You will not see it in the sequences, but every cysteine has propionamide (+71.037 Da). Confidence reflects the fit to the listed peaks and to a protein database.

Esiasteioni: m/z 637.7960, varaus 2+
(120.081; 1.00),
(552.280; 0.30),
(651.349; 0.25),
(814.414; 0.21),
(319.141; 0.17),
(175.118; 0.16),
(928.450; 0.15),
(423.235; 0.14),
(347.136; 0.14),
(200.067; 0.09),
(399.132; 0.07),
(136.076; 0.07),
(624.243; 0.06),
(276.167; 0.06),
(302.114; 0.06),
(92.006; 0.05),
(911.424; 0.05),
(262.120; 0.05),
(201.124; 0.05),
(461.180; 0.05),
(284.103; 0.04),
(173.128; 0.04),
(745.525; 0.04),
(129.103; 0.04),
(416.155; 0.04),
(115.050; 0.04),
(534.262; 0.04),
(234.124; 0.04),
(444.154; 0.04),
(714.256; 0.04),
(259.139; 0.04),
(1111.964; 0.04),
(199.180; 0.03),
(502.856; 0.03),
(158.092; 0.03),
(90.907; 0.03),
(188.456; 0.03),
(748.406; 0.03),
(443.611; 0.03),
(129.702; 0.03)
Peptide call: [+27.9949]-GNFNYVEFTR
Estimated probability: 0.90
Lower-ranked matches: n/a
Mods: formylation on the N-terminus | Elemental formula: C58H79N15O18 | Error: +3.7 ppm | Cleavages seen: 8 of 9 | Species: Homo sapiens | Order not shown by the fragments: G1-N2
Peak annotations:
(120.081; 1.00) = imm F,
(552.280; 0.30) = y(4),
(651.349; 0.25) = y(5),
(814.414; 0.21) = y(6),
(319.141; 0.17) = a(3),
(175.118; 0.16) = y(1),
(928.450; 0.15) = y(7),
(423.235; 0.14) = y(3),
(347.136; 0.14) = b(3),
(200.067; 0.09) = b(2),
(399.132; 0.07) = ?,
(136.076; 0.07) = imm Y,
(624.243; 0.06) = b(5),
(276.167; 0.06) = y(2),
(302.114; 0.06) = ?,
(92.006; 0.05) = ?,
(911.424; 0.05) = y(7)-NH3,
(262.120; 0.05) = internal NF,
(201.124; 0.05) = ?,
(461.180; 0.05) = b(4),
(284.103; 0.04) = ?,
(173.128; 0.04) = ?,
(745.525; 0.04) = ?,
(129.103; 0.04) = ?,
(416.155; 0.04) = ?,
(115.050; 0.04) = ?,
(534.262; 0.04) = y(4)-H2O,
(234.124; 0.04) = internal NF-CO,
(444.154; 0.04) = b(4)-NH3,
(714.256; 0.04) = ?,
(259.139; 0.04) = y(2)-NH3,
(1111.964; 0.04) = ?,
(199.180; 0.03) = ?,
(502.856; 0.03) = ?,
(158.092; 0.03) = y(1)-NH3,
(90.907; 0.03) = ?,
(188.456; 0.03) = ?,
(748.406; 0.03) = ?,
(443.611; 0.03) = ?,
(129.702; 0.03) = ?

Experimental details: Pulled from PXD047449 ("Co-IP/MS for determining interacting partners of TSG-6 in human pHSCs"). In terms of species, the sample is from Homo sapiens. Experimental condition: material: primary hepatic stellate cells; treatment: vehicle (PBS); time: 1 h; extract: anti-His tag co-immunoprecipitation. Digested with trypsin. MS instrument: Orbitrap Fusion | fragmentation: HCD.